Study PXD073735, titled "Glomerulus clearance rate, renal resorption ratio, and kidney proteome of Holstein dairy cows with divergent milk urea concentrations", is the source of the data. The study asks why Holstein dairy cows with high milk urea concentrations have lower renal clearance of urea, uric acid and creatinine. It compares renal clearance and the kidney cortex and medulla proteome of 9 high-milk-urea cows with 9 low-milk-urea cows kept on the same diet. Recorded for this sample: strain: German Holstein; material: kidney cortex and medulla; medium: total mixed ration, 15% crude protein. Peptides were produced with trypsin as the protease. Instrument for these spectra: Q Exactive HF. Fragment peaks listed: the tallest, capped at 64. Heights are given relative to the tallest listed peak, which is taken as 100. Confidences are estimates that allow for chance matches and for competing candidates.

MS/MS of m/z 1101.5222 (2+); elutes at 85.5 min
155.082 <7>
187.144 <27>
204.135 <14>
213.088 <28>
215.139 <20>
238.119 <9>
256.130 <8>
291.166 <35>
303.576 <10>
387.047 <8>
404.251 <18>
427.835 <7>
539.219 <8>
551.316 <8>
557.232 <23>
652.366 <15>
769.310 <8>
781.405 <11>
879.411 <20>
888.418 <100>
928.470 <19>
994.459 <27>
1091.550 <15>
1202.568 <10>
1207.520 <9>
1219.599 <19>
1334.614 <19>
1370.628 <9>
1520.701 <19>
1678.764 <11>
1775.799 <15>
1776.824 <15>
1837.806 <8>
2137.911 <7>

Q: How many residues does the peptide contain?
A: Length: 19 residues.

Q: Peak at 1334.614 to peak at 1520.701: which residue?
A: Subtraction gives 186.087, which matches the residue mass of tryptophan (W) (186.079).

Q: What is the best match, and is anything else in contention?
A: TLPDPGTWDQYFETFISGK
Probability: 99%

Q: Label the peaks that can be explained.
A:
| m/z | ion |
|---|---|
| 155.082 | internal PG |
| 187.144 | a2 |
| 204.135 | y2 |
| 213.088 | internal PD |
| 215.139 | b2 |
| 238.119 | internal PGT-H2O |
| 256.130 | internal PGT |
| 291.166 | y3 |
| 404.251 | y4 |
| 551.316 | y5 |
| 557.232 | internal PGTWD |
| 652.366 | y6 |
| 781.405 | y7 |
| 879.411 | y15-H2O++ |
| 888.418 | y15++ |
| 928.470 | y8 |
| 994.459 | y17++ |
| 1091.550 | y9 |
| 1202.568 | y10-NH3 |
| 1219.599 | y10 |
| 1334.614 | y11 |
| 1520.701 | y12 |
| 1678.764 | y14 |

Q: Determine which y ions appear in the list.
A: y2, y3, y4, y5, y6, y7, y8, y9, y10, y11, y12, y14, y15 and y17.

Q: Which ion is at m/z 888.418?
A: The peak at m/z 888.418 is y15++: the last 15 residues (PGTWDQYFETFISGK), charge 2+.

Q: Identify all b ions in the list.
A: b2.